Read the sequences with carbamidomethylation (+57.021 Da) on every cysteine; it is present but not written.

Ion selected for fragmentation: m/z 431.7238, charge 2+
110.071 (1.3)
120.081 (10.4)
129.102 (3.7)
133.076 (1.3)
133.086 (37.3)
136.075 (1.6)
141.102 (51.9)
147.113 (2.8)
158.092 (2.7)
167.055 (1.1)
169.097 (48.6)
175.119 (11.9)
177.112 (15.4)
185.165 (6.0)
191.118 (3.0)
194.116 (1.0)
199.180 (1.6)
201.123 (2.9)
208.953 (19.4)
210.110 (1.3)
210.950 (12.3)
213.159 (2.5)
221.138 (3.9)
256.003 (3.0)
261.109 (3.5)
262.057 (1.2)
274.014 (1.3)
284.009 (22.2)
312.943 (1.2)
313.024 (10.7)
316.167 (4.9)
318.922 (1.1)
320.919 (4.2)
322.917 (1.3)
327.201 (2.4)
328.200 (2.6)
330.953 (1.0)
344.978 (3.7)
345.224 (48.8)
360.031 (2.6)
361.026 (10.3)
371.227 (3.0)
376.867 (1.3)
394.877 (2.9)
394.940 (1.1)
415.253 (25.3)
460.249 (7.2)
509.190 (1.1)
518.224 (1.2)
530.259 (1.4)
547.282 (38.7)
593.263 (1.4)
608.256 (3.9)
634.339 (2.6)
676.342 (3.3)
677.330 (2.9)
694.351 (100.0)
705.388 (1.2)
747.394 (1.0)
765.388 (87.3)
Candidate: PAFSDGIR (confidence 0.99)
Modified residues: none
Formula: C38H59N11O12
Monoisotopic mass: 861.4345 Da
Explained intensity: 65%
Protein: E3 ubiquitin-protein ligase HUWE1 (HUWE1, Q7Z6Z7)
Position in protein: 522-529
What each peak is:
110.071 (1.3) (unassigned)
120.081 (10.4) (immonium F)
129.102 (3.7) (unassigned)
133.076 (1.3) (unassigned)
133.086 (37.3) (unassigned)
136.075 (1.6) (unassigned)
141.102 (51.9) (a_2)
147.113 (2.8) (unassigned)
158.092 (2.7) (y_1-NH3)
167.055 (1.1) (unassigned)
169.097 (48.6) (b_2)
175.119 (11.9) (y_1)
177.112 (15.4) (unassigned)
185.165 (6.0) (unassigned)
191.118 (3.0) (unassigned)
194.116 (1.0) (unassigned)
199.180 (1.6) (unassigned)
201.123 (2.9) (unassigned)
208.953 (19.4) (unassigned)
210.110 (1.3) (unassigned)
210.950 (12.3) (unassigned)
213.159 (2.5) (unassigned)
221.138 (3.9) (unassigned)
256.003 (3.0) (unassigned)
261.109 (3.5) (unassigned)
262.057 (1.2) (unassigned)
274.014 (1.3) (unassigned)
284.009 (22.2) (unassigned)
312.943 (1.2) (unassigned)
313.024 (10.7) (unassigned)
316.167 (4.9) (b_3)
318.922 (1.1) (unassigned)
320.919 (4.2) (unassigned)
322.917 (1.3) (unassigned)
327.201 (2.4) (unassigned)
328.200 (2.6) (y_3-NH3)
330.953 (1.0) (unassigned)
344.978 (3.7) (unassigned)
345.224 (48.8) (y_3)
360.031 (2.6) (unassigned)
361.026 (10.3) (unassigned)
371.227 (3.0) (unassigned)
376.867 (1.3) (unassigned)
394.877 (2.9) (unassigned)
394.940 (1.1) (unassigned)
415.253 (25.3) (unassigned)
460.249 (7.2) (y_4)
509.190 (1.1) (unassigned)
518.224 (1.2) (b_5)
530.259 (1.4) (y_5-NH3)
547.282 (38.7) (y_5)
593.263 (1.4) (unassigned)
608.256 (3.9) (unassigned)
634.339 (2.6) (unassigned)
676.342 (3.3) (y_6-H2O)
677.330 (2.9) (y_6-NH3)
694.351 (100.0) (y_6)
705.388 (1.2) (unassigned)
747.394 (1.0) (unassigned)
765.388 (87.3) (y_7)

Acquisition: The sample was sourced from Homo sapiens. Fragmentation technique: HCD.